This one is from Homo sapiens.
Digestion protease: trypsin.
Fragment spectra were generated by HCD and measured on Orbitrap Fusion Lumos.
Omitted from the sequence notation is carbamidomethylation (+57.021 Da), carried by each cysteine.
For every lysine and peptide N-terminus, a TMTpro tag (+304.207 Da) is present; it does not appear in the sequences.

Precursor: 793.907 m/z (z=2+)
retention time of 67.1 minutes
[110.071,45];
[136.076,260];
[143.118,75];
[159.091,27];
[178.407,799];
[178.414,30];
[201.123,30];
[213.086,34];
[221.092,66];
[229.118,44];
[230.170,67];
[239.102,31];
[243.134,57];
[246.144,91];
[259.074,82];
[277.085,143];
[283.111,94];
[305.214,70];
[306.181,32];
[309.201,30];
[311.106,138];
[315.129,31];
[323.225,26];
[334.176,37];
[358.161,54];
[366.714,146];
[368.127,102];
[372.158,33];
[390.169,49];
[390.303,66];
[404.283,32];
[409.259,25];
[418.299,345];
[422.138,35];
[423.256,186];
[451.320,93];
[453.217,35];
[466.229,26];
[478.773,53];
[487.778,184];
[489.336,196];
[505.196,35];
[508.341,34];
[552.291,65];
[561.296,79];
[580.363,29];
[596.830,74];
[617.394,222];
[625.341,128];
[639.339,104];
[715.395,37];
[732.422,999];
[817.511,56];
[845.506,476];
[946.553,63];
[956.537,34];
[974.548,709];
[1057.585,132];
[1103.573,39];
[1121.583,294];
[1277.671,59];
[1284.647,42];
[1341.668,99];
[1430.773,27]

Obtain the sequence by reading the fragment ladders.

The precursor ion at m/z 793.907 carries charge 2+, so its neutral mass is 1585.799 Da.

Starting from a proton (1.007), the b series reads from the N-terminus:
b1 418.299: +417.292 = L/I with the terminal +304.21
b2 489.336: +71.037 = A
b3 617.394: +128.058 = Q
b4 732.422: +115.028 = D
b5 845.506: +113.084 = L/I
b6 974.548: +129.042 = E
b7 1121.583: +147.035 = M(+15.99)
b8 1284.647: +163.064 = Y
b9 1341.668: +57.021 = G
What remains between the final b ion and the whole peptide (MH+, less water)? 227.13 = a gap that fits A + R, or L/I + N, or Q + V (order open)

Partial sequence: LAQDLEM[Oxidation]YG[gap 227.13]. L is written for L/I.

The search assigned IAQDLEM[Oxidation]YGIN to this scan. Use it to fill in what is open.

227.13 = IN (calculated 227.127)
The peptide's calculated mass is 1585.798 Da.

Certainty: 99%
Peak assignments: Y immonium 136.08, YG internal 221.09, y2-NH3 229.12, LE internal 243.13, y2 246.14, EM[Oxidation]-H2O internal 259.07, EM[Oxidation] internal 277.09, M[Oxidation]Y-CO internal 283.11, tag ion 305.21, M[Oxidation]Y internal 311.11, AQD internal 315.13, YGI internal 334.18, DLE internal 358.16, M[Oxidation]YG internal 368.13, LEM[Oxidation]-H2O internal 372.16, LEM[Oxidation] internal 390.17, a1 390.30, b1 418.30, y4 466.23, b2 489.34, DLEM[Oxidation] internal 505.20, b3 617.39, b4-NH3 715.40, b4 732.42, a5 817.51, b5 845.51, a6 946.55, b6-H2O 956.54, b6 974.55, b7-CH4SO 1057.59, b7-H2O 1103.57, b7 1121.58, b9-CH4SO 1277.67, b8 1284.65, b9 1341.67